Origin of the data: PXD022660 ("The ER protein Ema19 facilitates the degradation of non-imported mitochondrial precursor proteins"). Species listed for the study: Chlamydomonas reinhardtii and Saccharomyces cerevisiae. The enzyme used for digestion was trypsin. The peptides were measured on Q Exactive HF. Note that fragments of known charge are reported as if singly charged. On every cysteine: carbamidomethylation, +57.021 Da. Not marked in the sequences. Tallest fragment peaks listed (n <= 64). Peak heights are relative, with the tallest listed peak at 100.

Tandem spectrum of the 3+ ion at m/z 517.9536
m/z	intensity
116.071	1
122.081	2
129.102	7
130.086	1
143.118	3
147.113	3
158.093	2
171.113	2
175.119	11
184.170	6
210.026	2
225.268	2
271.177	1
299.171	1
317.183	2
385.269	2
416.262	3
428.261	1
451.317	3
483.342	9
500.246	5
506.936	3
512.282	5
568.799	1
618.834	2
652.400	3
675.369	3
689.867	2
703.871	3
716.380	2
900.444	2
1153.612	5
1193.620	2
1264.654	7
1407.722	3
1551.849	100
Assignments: [(175.119, "y1 +R"), (416.262, "y4 +GAI"), (716.380, "y7 +GNE"), (900.444, "y9 +PS"), (1153.612, "y11 +PR"), (652.400, "b5"), (568.799, "b10++"), (1193.620, "b11 +G"), (1264.654, "b12 +A"), (158.093, "y1-NH3"), (271.177, "y2-NH3"), (703.871, "y13-NH3++"), (512.282, "precursor-NH3+++"), (1551.849, "precursor")]
Rank 1: KNRPRPSGNEGAIR [0.99]
Modifications: none | Formula: C63H110N26O20 | Monoisotopic mass: 1550.8390 Da | Error: +0.0 ppm | Share of listed intensity explained: 70% | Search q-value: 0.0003 | Protein: Suppressor protein STM1 (STM1, P39015) | Taxon: Saccharomyces cerevisiae | Measured neutral mass: 1550.839 Da | Order not shown by the fragments: K1-R3, P4-R5, P6-S7, G8-E10